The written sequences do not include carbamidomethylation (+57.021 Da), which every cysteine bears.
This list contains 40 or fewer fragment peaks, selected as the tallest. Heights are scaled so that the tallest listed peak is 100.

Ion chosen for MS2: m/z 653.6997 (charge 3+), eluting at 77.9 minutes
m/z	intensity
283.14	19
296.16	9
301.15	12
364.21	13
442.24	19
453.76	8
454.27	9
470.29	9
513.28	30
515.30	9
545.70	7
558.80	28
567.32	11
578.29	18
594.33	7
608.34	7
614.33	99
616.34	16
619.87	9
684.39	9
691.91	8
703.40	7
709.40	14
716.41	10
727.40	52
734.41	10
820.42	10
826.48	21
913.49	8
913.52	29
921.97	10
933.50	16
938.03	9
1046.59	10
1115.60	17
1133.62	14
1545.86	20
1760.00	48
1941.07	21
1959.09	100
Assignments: 442.24 -> y4 | 513.28 -> y5 | 614.33 -> y6 | 727.40 -> y7 | 364.21 -> y7++ | 826.48 -> y8 | 913.52 -> y9 | 691.91 -> y13++ | 1545.86 -> y14 | 1760.00 -> y16 | 301.15 -> b3 | 820.42 -> b7 | 933.50 -> b8 | 1046.59 -> b9 | 1133.62 -> b10 | 567.32 -> b10++ | 709.40 -> y7-H2O | 283.14 -> b3-H2O | 1115.60 -> b10-H2O | 558.80 -> b10-NH3++ | 608.34 -> b11-NH3++ | 1959.09 -> precursor
Top candidate: AQTIYKDLLSVLTAASHK
Certainty: 0.99
Alternatives: none in contention
Monoisotopic mass: 1958.0837 Da | Precursor error: -3.3 ppm | Intensity explained: 76% | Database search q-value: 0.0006 | Protein: RagB/SusD domain protein (Fjoh_0404, A5FMX2) | Protein's organism: Flavobacterium johnsoniae | Observed mass: 1958.077 Da | Residues the ladder does not order: A1-Q2, K6-D7, A15-K18

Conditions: The sample comes from Flavobacterium johnsoniae. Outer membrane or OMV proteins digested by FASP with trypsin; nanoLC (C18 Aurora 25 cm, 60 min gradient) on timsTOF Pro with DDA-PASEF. Sample conditions: medium: CYE medium. The proteins had been digested by trypsin. Data were collected on timsTOF Pro.